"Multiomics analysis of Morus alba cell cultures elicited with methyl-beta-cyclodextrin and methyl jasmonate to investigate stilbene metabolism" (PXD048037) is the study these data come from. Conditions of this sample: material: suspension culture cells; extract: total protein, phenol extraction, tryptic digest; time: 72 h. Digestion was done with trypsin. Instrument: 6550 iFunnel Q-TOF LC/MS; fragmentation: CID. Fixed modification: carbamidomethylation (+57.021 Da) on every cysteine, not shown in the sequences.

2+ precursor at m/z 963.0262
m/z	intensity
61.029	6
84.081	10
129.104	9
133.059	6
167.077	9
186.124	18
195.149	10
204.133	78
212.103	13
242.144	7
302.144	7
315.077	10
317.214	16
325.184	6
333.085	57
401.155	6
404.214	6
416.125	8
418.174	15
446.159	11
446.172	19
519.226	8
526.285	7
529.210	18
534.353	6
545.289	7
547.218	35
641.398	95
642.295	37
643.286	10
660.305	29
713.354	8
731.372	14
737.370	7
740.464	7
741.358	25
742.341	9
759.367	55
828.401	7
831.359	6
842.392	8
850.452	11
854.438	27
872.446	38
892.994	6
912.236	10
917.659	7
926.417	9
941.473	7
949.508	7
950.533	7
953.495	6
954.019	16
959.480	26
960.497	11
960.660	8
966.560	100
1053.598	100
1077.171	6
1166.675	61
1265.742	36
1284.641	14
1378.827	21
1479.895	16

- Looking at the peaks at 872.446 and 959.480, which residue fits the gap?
  A residue mass of 87.032, that of serine (S), matches the observed gap of 87.034.

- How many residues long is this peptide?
  The peptide has 18 residues.

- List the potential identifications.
  DCGLTIVLSPEVPNLIGK - 0.99

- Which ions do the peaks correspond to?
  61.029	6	n/a
84.081	10	Imm-K-NH3
129.104	9	n/a
133.059	6	n/a
167.077	9	n/a
186.124	18	y2-H2O
195.149	10	n/a
204.133	78	y2
212.103	13	int(PN)
242.144	7	n/a
302.144	7	n/a
315.077	10	b3-H2O
317.214	16	y3
325.184	6	int(PNL)
333.085	57	b3
401.155	6	n/a
404.214	6	n/a
416.125	8	n/a
418.174	15	a4
446.159	11	n/a
446.172	19	b4
519.226	8	n/a
526.285	7	n/a
529.210	18	b5-H2O
534.353	6	n/a
545.289	7	n/a
547.218	35	b5
641.398	95	y6
642.295	37	b6-H2O
643.286	10	n/a
660.305	29	b6
713.354	8	n/a
731.372	14	a7
737.370	7	n/a
740.464	7	y7
741.358	25	b7-H2O
742.341	9	n/a
759.367	55	b7
828.401	7	n/a
831.359	6	n/a
842.392	8	n/a
850.452	11	n/a
854.438	27	b8-H2O
872.446	38	b8
892.994	6	n/a
912.236	10	n/a
917.659	7	n/a
926.417	9	n/a
941.473	7	b9-H2O
949.508	7	n/a
950.533	7	n/a
953.495	6	n/a
954.019	16	precursor-H2O(2+)
959.480	26	b9
960.497	11	n/a
960.660	8	n/a
966.560	100	y9
1053.598	100	y10
1077.171	6	n/a
1166.675	61	y11
1265.742	36	y12
1284.641	14	b12
1378.827	21	y13
1479.895	16	y14

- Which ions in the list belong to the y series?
  y2, y3, y6, y7, y9, y10, y11, y12, y13 and y14.

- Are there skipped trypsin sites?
  It has none.

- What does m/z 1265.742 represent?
  The identity of the m/z 1265.742 peak is y12: the last 12 residues (VLSPEVPNLIGK), charge 1+.